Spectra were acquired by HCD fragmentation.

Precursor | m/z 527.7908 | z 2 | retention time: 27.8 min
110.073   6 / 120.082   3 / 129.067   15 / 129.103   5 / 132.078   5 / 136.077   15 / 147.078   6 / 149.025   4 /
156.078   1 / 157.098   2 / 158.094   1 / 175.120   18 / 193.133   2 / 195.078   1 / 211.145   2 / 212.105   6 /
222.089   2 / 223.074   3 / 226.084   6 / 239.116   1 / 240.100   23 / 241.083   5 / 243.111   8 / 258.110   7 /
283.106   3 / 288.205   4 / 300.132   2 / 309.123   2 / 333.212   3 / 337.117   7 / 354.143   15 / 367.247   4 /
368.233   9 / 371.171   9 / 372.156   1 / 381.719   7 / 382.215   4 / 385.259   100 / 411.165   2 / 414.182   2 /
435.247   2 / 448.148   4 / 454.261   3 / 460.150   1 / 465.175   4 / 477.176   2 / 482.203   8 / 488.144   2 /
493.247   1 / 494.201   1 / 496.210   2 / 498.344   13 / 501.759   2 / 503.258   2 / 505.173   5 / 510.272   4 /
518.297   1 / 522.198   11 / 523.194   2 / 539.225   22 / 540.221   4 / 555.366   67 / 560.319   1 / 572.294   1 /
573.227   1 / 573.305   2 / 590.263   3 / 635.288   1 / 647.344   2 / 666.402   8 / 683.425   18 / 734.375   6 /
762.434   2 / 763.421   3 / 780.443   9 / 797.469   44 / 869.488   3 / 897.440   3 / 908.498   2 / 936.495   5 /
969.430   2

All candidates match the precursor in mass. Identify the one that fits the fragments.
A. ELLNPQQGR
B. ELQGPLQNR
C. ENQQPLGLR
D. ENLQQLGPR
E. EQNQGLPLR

E. Ion types: b and y; matched: 1 for A, 1 for B, 5 for C, 1 for D and 9 for E.

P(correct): 0.99
Fragment assignments:
385.259 y3
555.366 y5
797.469 y7
240.100 b2-18
539.225 b5-18
175.120 y1
683.425 y6
354.143 b3-18
498.344 y4
368.233 y3-17
780.443 y7-17
371.171 int. QNQ
243.111 int. QN
482.203 b4-18
666.402 y6-17
258.110 b2
241.083 b2-17
288.205 y2
367.247 y3-18
300.132 int. NQG
908.498 y8-17
211.145 int. LP
158.094 y1-17
372.156 b3